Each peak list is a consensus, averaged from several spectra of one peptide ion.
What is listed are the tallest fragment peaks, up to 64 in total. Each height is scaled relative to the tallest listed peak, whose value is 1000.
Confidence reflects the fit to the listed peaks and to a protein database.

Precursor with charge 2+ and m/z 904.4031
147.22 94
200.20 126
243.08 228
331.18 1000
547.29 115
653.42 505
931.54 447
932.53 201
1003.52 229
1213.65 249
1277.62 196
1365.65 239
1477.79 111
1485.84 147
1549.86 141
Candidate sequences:
1) MQALSM[+15.9949]QAYDVYSER (0.90)
PTMs: oxidation on M6; Intensity explained: 67%; Residues whose order the peaks leave open: M1-A3, L4-S5, M6-A8, Y9-D10, V11-R15
Peak annotations:
243.08  b2-NH3
331.18  b3
653.42  y5
931.54  y7
932.53  y7 13C
1277.62  y10
1477.79  y12

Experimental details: The sample analysed here came from Zea mays. Ions fragmented via HCD. Fragment masses are of low resolution, good to about 0.5 m/z.